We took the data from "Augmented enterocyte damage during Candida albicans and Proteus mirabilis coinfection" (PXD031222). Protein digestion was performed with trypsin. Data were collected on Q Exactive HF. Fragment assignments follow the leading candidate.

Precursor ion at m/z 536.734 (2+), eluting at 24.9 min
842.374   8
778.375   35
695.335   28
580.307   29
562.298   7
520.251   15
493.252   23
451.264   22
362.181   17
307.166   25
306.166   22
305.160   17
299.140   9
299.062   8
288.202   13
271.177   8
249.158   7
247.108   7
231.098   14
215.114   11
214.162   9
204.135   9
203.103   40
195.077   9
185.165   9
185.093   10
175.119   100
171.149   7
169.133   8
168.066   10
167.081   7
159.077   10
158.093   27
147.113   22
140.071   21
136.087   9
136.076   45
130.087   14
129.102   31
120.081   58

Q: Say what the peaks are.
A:
m/z 175.119: y1+ +R
m/z 288.202: y2+ +I
m/z 451.264: y3+ +Y
m/z 580.307: y4+ +E
m/z 695.335: y5+ +D
m/z 842.374: y6+ +M[Oxidation]
m/z 231.098: b2+ +TE
m/z 158.093: y1-NH3+
m/z 271.177: y2-NH3+
m/z 562.298: y4-H2O+
m/z 778.375: y6-CH4SO+
m/z 203.103: a2+
m/z 136.076: Imm-Y

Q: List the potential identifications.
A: TEM[Oxidation]DEYIR - 0.99

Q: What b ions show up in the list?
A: b2.